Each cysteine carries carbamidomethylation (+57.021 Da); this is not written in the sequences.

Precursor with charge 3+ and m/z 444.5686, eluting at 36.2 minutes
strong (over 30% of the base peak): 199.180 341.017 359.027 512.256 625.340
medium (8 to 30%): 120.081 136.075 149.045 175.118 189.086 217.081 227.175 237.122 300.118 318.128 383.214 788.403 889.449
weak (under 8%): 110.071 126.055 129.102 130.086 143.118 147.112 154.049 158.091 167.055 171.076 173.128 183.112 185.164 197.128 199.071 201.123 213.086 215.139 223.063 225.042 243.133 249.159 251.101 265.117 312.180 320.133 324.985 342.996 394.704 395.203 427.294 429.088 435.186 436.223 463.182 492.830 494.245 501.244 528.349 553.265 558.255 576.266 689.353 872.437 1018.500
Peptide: LLSETYLEAHR
Reliability: secure, 99%
Formula: C59H94N16O19
Calculated monoisotopic mass: 1330.6881 Da
Precursor mass error: -3.1 ppm
Matched intensity: 56%
Cleavages seen: 9 of 10
Protein match: DNA replication licensing factor MCM7 (MCM7, P33993)
Protein positions: 292-302
Organism: Homo sapiens
Precursor neutral mass: 1330.684 Da
Stretches of unproven order: none
Annotation:
110.071: imm. H
136.075: imm. Y
158.091: y1-NH3
173.128: LS-CO internal
175.118: y1
183.112: LS-H2O internal
189.086: SE-CO internal
199.071: SE-H2O internal
199.180: a2
201.123: LS internal
215.139: LE-CO internal
217.081: SE internal
227.175: b2
237.122: TY-CO internal
243.133: LE internal
265.117: TY internal
300.118: SET-H2O internal
312.180: y2
318.128: SET internal
383.214: y3
394.704: y6²⁺
436.223: y7-H2O²⁺
494.245: y4-H2O
512.256: y4
553.265: y9²⁺
625.340: y5
689.353: b6-H2O
788.403: y6
889.449: y7
1018.500: y8

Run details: Sample source (organism): Homo sapiens. Fragmented by HCD.